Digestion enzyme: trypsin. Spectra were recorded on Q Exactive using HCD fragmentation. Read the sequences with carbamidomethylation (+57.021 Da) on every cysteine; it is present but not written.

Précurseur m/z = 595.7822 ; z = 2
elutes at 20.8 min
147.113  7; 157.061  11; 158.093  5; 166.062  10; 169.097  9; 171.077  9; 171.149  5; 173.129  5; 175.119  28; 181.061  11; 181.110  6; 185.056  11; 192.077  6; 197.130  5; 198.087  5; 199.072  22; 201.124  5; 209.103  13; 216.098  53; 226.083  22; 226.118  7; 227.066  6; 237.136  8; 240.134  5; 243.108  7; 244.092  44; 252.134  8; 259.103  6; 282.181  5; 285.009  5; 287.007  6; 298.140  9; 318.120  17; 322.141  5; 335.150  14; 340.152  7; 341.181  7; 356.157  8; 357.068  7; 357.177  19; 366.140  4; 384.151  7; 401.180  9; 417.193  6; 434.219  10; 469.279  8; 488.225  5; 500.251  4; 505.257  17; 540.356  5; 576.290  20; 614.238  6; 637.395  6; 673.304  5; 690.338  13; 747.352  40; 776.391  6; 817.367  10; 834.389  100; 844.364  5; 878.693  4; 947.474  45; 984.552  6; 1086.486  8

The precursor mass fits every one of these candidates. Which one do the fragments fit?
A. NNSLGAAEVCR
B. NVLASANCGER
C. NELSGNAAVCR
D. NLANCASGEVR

The answer is C. Matched b and y ion counts: 3 for A, 1 for B, 11 for C and 1 for D.

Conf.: confident, 99%
Fragment annotation:
- y1-NH3, 158.093
- int(LS-CO), 173.129
- y1, 175.119
- int(LS), 201.124
- a2, 216.098
- b2-H2O, 226.083
- b2-NH3, 227.066
- int(GNA), 243.108
- b2, 244.092
- int(SGN), 259.103
- y2-NH3, 318.120
- y2, 335.150
- b3-NH3, 340.152
- b3, 357.177
- y3-NH3, 417.193
- y3, 434.219
- y4-NH3, 488.225
- y4, 505.257
- y5, 576.290
- y6-NH3, 673.304
- y6, 690.338
- y7, 747.352
- y8-NH3, 817.367
- y8, 834.389
- y9, 947.474